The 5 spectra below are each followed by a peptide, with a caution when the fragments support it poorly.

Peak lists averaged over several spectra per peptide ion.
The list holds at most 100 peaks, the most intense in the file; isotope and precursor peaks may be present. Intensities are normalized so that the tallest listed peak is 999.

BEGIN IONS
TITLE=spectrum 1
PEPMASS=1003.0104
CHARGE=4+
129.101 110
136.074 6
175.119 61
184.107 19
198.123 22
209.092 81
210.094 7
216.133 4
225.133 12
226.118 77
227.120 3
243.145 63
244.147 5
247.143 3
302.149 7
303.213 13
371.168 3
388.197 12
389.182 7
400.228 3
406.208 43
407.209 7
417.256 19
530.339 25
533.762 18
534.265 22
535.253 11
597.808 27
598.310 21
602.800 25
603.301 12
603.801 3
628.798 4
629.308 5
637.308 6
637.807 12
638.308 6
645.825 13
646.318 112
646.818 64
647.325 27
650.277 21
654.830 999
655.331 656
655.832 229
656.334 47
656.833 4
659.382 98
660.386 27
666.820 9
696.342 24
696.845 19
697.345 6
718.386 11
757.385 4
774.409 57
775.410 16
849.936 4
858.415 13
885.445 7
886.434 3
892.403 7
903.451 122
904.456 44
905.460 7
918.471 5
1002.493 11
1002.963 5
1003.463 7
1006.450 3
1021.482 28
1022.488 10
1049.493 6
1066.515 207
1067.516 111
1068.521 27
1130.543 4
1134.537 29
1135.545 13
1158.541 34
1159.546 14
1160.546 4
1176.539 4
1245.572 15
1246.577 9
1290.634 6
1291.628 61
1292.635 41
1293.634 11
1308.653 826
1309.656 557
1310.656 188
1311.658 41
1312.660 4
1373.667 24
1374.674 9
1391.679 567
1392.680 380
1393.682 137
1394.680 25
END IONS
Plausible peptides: {"IVGERGRLDSELRNMQDLVEDFKNKYEDEINKR": 0.90}
Molecular formula: C170H278N52O58S
Bond coverage: 10 of 32
Source protein: Keratin, type II cytoskeletal 5 (KRT5, P13647)
Annotation:
654.830: y10++
1308.653: y10
655.331: y10++ isotope
1309.656: y10 isotope
655.832: y10++ 2nd isotope
1066.515: y8
1310.656: y10 2nd isotope
903.451: y7
646.318: y10-NH3++
1067.516: y8 isotope
659.382: y5
646.818: y10-NH3++ isotope
243.145: internal KN
1291.628: y10-NH3
175.119: y1
774.409: y6
656.334: y10++ 3rd isotope
904.456: y7 isotope
406.208: internal NKY
1292.635: y10-NH3 isotope
1311.658: y10 3rd isotope
1068.521: y8 2nd isotope
597.808: y9++
660.386: y5 isotope
647.325: y10-NH3++ 2nd isotope
530.339: y4
534.265: y8++ isotope
598.310: y9++ isotope
417.256: y3
533.762: y8++
775.410: y6 isotope
303.213: y2
645.825: y10-H2O++
535.253: internal NKYE
1293.634: y10-NH3 2nd isotope
885.445: y7-H2O
407.209: internal NKY isotope
905.460: y7 2nd isotope
136.074: imm(Y)
1049.493: y8-NH3
1290.634: y10-H2O
244.147: internal KN isotope
757.385: y6-NH3
886.434: y7-H2O isotope
400.228: y3-NH3

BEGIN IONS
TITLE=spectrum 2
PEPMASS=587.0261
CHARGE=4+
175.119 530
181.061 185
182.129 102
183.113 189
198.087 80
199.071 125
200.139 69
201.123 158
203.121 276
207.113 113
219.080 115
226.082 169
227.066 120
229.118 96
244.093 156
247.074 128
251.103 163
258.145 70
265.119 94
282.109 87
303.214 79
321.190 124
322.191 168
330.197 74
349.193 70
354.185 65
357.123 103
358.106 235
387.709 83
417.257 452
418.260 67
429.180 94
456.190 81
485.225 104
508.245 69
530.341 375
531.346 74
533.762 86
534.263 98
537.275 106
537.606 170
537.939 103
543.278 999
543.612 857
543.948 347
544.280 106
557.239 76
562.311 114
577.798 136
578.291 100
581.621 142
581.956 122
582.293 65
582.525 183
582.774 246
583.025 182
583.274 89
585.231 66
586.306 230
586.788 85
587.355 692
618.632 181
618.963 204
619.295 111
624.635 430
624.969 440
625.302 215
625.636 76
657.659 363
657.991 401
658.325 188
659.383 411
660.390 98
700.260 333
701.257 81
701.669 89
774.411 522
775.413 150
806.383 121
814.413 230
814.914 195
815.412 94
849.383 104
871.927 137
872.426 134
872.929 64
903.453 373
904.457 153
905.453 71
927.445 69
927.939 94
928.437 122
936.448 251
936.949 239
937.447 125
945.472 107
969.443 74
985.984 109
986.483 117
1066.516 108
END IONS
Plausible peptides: {"QDMVEDYRNKYEDEINKR": 0.99}
Molecular formula: C98H153N29O36S
Bond coverage: 13 of 17
Source protein: Keratin, type II cytoskeletal 1 (KRT1, P04264)
Annotation:
543.278: y12+++
543.612: y12+++ isotope
175.119: y1
774.411: y6
417.257: y3
624.969: y14+++ isotope
624.635: y14+++
659.383: y5
657.991: y15+++ isotope
530.341: y4
903.453: y7
657.659: y15+++
543.948: y12+++ 2nd isotope
700.260: b6-H2O
936.448: y14++
582.774: p-NH3++++
936.949: y14++ isotope
358.106: b3-NH3
814.413: y12++
625.302: y14+++ 2nd isotope
814.914: y12++ isotope
658.325: y15+++ 2nd isotope
582.525: p-H2O++++
583.025: p-NH3++++ isotope
226.082: b2-H2O
201.123: internal VE-CO
244.093: b2
904.457: y7 isotope
775.413: y6 isotope
581.621: y13+++
871.927: y13++
872.426: y13++ isotope
247.074: internal DM
937.447: y14++ 2nd isotope
321.190: y5-H2O++
928.437: y14-NH3++ isotope
581.956: y13+++ isotope
227.066: b2-NH3
986.483: y15++ isotope
219.080: internal DM-CO
562.311: internal YRNK
985.984: y15++
1066.516: y8
544.280: y12+++ 3rd isotope
357.123: b3-H2O
534.263: y8++ isotope
660.390: y5 isotope
229.118: internal VE
927.939: y14-NH3++
815.412: y12++ 2nd isotope
583.274: p-NH3++++ 2nd isotope
533.762: y8++
387.709: y6++
456.190: b4-H2O
701.257: b6-H2O isotope
303.214: y2
625.636: y14+++ 3rd isotope
330.197: y5++
531.346: y4 isotope
905.453: y7 2nd isotope
927.445: y14-H2O++
418.260: y3 isotope
585.231: b5-H2O
582.293: y13+++ 2nd isotope
872.929: y13++ 2nd isotope

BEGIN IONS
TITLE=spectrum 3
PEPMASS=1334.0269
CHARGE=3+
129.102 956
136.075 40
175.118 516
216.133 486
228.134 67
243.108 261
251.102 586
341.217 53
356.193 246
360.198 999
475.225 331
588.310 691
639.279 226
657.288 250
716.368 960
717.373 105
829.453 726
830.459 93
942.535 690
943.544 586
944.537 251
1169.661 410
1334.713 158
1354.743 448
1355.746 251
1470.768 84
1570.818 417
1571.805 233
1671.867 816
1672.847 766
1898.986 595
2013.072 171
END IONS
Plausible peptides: {"DYSKYYKTIDDLKNQILNLTTDNANILLQIDNAR": 0.90}
Molecular formula: C176H283N47O59
Bond coverage: 13 of 33
Source protein: Keratin, type I cytoskeletal 10 (KRT10, P13645)
Annotation:
360.198: y3
716.368: y6
1671.867: y15
1672.847: y15 isotope
829.453: y7
588.310: y5
942.535: y8
1898.986: y17
251.102: a2
943.544: y8 isotope
175.118: y1
216.133: internal SK
1354.743: y12
1570.818: y14
1169.661: y10
475.225: y4
243.108: internal NQ
1355.746: y12 isotope
944.537: y8 2nd isotope
657.288: b5
356.193: internal NQI
1571.805: y14 isotope
639.279: b5-H2O
717.373: y6 isotope
830.459: y7 isotope
228.134: internal LN
341.217: internal ILN
136.075: imm(Y)

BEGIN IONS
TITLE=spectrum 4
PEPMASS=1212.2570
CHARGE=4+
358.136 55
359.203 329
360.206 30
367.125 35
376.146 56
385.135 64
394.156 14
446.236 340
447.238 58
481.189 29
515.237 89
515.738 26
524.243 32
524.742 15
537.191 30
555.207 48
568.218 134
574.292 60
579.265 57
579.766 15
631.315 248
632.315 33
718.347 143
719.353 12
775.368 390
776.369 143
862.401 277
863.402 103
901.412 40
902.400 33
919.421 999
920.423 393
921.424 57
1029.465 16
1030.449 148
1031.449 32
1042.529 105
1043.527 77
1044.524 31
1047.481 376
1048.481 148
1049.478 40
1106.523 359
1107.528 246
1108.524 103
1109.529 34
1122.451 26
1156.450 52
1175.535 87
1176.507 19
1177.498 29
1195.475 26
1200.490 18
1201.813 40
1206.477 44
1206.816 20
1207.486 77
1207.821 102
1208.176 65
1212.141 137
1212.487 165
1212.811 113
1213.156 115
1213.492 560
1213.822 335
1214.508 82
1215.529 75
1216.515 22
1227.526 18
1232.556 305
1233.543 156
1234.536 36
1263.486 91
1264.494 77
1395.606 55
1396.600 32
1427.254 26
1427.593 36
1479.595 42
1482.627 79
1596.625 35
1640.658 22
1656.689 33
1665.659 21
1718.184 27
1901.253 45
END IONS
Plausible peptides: {"HGSTSGQSSTFDQEGSSTGQSSSHGQHGSGSSQSSSYGQQGSGSGQSPSR": 0.90}
Molecular formula: C187H285N67O86
Bond coverage: 12 of 49
Source protein: Hornerin (HRNR, Q86YZ3)
Annotation:
919.421: y10
920.423: y10 isotope
775.368: y8
1047.481: y11
446.236: y4
359.203: y3
1232.556: y13
862.401: y9
631.315: y6
1233.543: y13 isotope
1048.481: y11 isotope
1030.449: y11-NH3
718.347: y7
776.369: y8 isotope
863.402: y9 isotope
515.237: y11-H2O++
1175.535: y12
1215.529: y13-NH3
574.292: y5
447.238: y4 isotope
579.265: y12-H2O++
921.424: y10 2nd isotope
1395.606: y14
1479.595: b31-NH3++
901.412: y10-H2O
1049.478: y11 2nd isotope
1234.536: y13 2nd isotope
632.315: y6 isotope
902.400: y10-NH3
524.243: y11++
1396.600: y14 isotope
1031.449: y11-NH3 isotope
360.206: y3 isotope
515.738: y11-H2O++ isotope
1216.515: y13-NH3 isotope
1029.465: y11-H2O
579.766: y12-H2O++ isotope
524.742: y11++ isotope
719.353: y7 isotope

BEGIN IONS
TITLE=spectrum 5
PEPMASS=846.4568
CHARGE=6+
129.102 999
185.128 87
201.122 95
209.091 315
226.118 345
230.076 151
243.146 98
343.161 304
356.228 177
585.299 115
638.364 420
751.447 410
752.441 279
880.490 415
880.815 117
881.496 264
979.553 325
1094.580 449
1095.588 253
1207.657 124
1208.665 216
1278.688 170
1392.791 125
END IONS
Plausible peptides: {"NKLNDLEEALQQAKEDLARLLRDYQELMNVKLALDVEIATYRK": 0.60, "anything else": 0.40}
Annotation:
129.102: y1-H2O
1094.580: y9
638.364: y5
880.490: y7
751.447: y6
226.118: b2-NH3
979.553: y8
343.161: internal LND
752.441: y6 isotope
881.496: y7 isotope
1095.588: y9 isotope
356.228: b3
1278.688: y11
230.076: internal ND
1207.657: y10
585.299: b5
243.146: b2
185.128: internal AL

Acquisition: Derived from Homo sapiens. The fragmentation method was HCD.